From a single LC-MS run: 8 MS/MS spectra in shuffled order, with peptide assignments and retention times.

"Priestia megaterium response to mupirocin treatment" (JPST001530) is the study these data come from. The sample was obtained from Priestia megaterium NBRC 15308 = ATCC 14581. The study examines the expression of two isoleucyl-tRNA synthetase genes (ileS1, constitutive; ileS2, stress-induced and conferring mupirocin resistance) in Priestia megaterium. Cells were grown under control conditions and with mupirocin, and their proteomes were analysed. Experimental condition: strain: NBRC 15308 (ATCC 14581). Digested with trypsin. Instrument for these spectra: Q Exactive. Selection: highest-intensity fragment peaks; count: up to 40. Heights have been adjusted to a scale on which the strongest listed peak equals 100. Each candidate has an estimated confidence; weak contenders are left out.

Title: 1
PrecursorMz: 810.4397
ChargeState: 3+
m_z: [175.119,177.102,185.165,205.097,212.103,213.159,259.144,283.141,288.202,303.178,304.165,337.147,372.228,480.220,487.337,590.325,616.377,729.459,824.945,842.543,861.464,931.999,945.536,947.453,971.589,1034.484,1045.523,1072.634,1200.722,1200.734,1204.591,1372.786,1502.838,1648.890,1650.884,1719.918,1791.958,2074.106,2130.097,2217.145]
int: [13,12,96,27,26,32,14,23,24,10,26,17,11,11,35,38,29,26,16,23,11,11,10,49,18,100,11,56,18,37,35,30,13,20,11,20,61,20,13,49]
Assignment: VLSGPNAAAFEGDKTELIEAIRK - 99%
What each peak is: 487.34 y4+, 616.38 y5+, 729.46 y6+, 842.54 y7+, 971.59 y8+, 1072.63 y9+, 1200.73 y10+, 1372.79 y12+, 1648.89 y14+, 824.95 y14++, 1719.92 y15+, 2130.10 y20+, 2217.15 y21+, 213.16 b2+, 185.17 a2+, 212.10 internal PN, 283.14 internal PNA
Likely also present: GFVLGISGGQDSSLAGR [z=2] - 175.12 y1+, 205.10 b2+, 303.18 y3+, 304.17 b3+, 590.33 y6+, 947.45 y10+, 1034.48 y11+, 1204.59 y13+
RT: 73.3 min

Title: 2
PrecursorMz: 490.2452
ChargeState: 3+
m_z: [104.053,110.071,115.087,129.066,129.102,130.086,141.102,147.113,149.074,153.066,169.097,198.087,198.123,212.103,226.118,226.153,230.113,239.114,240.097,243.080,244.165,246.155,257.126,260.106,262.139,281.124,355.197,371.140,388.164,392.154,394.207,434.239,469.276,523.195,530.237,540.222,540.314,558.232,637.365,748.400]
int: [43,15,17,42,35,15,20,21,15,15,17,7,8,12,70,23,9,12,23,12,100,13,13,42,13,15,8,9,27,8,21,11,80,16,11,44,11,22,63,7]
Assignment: MQQSTQQPAPQPK - 99%
What each peak is: 147.11 y1+, 244.17 y2+, 469.28 y4+, 540.31 y5+, 637.37 y6+, 260.11 b2+, 388.16 b3+, 129.10 y1-H2O+, 130.09 y1-NH3+, 226.15 y2-H2O+, 355.20 y3-NH3+, 748.40 y7-NH3+, 243.08 b2-NH3+, 371.14 b3-NH3+, 558.23 b5-H2O+, 141.10 internal PA-CO, 169.10 internal PA, 198.12 internal QP-CO, 212.10 internal TQ-H2O, 226.12 internal QP, 230.11 internal TQ, 257.13 internal QQ, 394.21 internal QPAP, 104.05 imm. M
RT: 14.6 min

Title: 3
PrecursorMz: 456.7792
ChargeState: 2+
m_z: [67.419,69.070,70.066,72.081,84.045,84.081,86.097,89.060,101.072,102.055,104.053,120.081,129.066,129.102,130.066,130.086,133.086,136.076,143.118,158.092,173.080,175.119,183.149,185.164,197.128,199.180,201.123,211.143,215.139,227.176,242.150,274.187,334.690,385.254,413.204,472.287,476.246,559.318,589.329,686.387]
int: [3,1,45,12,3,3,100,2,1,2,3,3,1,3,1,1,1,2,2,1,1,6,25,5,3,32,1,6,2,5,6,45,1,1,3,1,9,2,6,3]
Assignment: LLPLSDVR - 98%
What each peak is: 175.12 y1+, 274.19 y2+, 476.25 y4+, 589.33 y5+, 686.39 y6+, 227.18 b2+, 158.09 y1-NH3+, 334.69 y6-H2O++, 199.18 a2+, 183.15 internal LP-CO, 201.12 internal LS, 211.14 internal LP, 413.20 internal PLSD, 70.07 imm. P, 72.08 imm. V, 86.10 imm. L/I
RT: 48.4 min

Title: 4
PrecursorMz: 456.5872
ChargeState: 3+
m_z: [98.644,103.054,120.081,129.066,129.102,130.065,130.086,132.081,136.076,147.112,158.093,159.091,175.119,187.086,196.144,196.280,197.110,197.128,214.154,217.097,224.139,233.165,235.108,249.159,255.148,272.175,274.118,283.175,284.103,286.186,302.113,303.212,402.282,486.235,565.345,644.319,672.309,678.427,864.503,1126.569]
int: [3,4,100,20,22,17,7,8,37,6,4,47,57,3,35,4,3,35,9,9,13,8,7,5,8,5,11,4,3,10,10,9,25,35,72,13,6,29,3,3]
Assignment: QIFDWLYVKR - 99%
What each peak is: 175.12 y1+, 303.21 y2+, 402.28 y3+, 565.35 y4+, 283.18 y4++, 678.43 y5+, 864.50 y6+, 158.09 y1-NH3+, 286.19 y2-NH3+, 224.14 b2-H2O+, 486.24 b4-H2O+, 672.31 b5-H2O+, 214.15 a2+, 274.12 internal DW-CO, 302.11 internal DW, 120.08 imm. F, 136.08 imm. Y, 159.09 imm. W
RT: 85.1 min

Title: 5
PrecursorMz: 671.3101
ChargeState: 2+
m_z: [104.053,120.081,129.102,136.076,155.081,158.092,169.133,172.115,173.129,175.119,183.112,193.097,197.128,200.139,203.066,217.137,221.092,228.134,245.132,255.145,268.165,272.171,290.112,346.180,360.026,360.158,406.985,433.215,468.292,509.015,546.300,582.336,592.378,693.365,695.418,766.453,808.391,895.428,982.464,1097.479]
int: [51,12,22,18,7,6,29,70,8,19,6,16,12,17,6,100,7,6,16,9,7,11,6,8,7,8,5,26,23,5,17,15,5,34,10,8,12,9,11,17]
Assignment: MLDSSDFLSGNR - 99%
What each peak is: 175.12 y1+, 346.18 y3+, 433.22 y4+, 546.30 y5+, 693.37 y6+, 808.39 y7+, 895.43 y8+, 982.46 y9+, 1097.48 y10+, 245.13 b2+, 360.16 b3+, 158.09 y1-NH3+, 217.14 a2+, 203.07 internal DS, 104.05 imm. M, 120.08 imm. F
Likely also present: VTKPGLPVPVGEAAINPVPR [z=3] - 272.17 y2+, 468.29 y4+, 582.34 y5+, 695.42 y6+, 766.45 y7+
RT: 64.1 min

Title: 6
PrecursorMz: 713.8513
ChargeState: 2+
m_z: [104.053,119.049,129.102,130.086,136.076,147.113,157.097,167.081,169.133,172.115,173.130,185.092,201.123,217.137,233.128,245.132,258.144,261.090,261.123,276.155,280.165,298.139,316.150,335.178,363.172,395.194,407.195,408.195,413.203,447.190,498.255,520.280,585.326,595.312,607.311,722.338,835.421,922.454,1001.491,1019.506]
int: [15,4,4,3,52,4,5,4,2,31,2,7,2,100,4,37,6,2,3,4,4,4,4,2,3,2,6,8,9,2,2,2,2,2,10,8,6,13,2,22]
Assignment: MLYPSIDSLMEK - 99%
What each peak is: 147.11 y1+, 276.16 y2+, 407.20 y3+, 520.28 y4+, 607.31 y5+, 722.34 y6+, 835.42 y7+, 922.45 y8+, 1019.51 y9+, 245.13 b2+, 408.20 b3+, 129.10 y1-H2O+, 130.09 y1-NH3+, 258.14 y2-H2O+, 1001.49 y9-H2O+, 217.14 a2+, 157.10 internal PS-CO, 167.08 internal PS-H2O, 185.09 internal PS, 201.12 internal SI, 233.13 internal YP-CO, 261.09 internal ME, 261.12 internal YP, 298.14 internal SID-H2O, 316.15 internal SID, 413.20 internal PSID, 447.19 internal DSLM, 104.05 imm. M, 136.08 imm. Y
RT: 92.8 min

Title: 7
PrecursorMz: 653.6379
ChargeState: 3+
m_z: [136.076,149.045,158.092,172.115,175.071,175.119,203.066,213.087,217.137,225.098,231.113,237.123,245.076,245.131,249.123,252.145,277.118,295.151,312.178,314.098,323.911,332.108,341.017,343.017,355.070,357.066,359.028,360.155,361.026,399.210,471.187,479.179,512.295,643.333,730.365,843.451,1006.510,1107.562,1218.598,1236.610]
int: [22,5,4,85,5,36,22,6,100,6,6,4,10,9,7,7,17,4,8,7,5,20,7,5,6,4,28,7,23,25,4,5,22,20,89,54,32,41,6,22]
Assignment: MLSDEFETYISMLSHR - 99%
What each peak is: 175.12 y1+, 312.18 y2+, 399.21 y3+, 512.30 y4+, 643.33 y5+, 730.37 y6+, 843.45 y7+, 1006.51 y8+, 1107.56 y9+, 1236.61 y10+, 245.13 b2+, 158.09 y1-NH3+, 295.15 y2-NH3+, 1218.60 y10-H2O+, 217.14 a2+, 175.07 internal SD-CO, 203.07 internal SD, 225.10 internal SH, 245.08 internal DE, 249.12 internal EF-CO, 277.12 internal EF, 314.10 internal SDE-H2O, 332.11 internal SDE, 479.18 internal SDEF, 136.08 imm. Y
RT: 101.4 min

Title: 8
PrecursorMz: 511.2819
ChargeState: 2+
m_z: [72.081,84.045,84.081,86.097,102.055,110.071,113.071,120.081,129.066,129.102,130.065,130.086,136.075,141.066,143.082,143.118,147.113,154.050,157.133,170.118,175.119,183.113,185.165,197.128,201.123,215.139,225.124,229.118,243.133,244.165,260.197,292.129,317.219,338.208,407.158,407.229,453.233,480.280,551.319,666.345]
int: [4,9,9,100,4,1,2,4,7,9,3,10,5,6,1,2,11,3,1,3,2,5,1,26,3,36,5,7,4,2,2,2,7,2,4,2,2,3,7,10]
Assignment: ELLDAYGIK - 99%
What each peak is: 147.11 y1+, 260.20 y2+, 317.22 y3+, 480.28 y4+, 551.32 y5+, 666.35 y6+, 243.13 b2+, 129.10 y1-H2O+, 130.09 y1-NH3+, 225.12 b2-H2O+, 338.21 b3-H2O+, 453.23 b4-H2O+, 102.06 a1+, 215.14 a2+, 201.12 internal LD-CO, 229.12 internal LD, 292.13 internal AYG, 407.16 internal DAYG, 84.05 imm. E-H2O, 84.08 imm. K-NH3, 86.10 imm. L/I, 136.08 imm. Y
RT: 62.7 min